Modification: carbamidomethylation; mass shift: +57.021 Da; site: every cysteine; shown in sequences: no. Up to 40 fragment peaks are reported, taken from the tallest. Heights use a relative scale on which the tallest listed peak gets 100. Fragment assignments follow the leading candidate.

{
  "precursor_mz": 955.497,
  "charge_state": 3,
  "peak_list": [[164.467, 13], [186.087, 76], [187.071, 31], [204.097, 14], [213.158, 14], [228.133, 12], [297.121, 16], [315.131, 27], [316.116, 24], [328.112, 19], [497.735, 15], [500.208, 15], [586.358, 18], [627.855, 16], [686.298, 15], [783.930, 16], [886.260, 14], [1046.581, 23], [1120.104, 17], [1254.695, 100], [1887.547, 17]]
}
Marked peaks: 1254.695: y10; 627.855: y10++; 1046.581: y19++; 187.071: b2; 315.131: b3; 500.208: b5; 297.121: b3-H2O; 186.087: internal GQ; 228.133: internal IN
Rank 1: [Acetyl]-SGQQGEGSGGAINIAQLPLEQLEELRK (confidence 60%)
Neutral mass: 2863.469 Da

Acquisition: Derived from Trypanosoma brucei. Experimental condition: material: cells; time: bloodstream form. Proteolytic enzyme: trypsin. Measured on Q Exactive. The peak lists were processed by MaxQuant, which moves fragments of known charge to their 1+ m/z.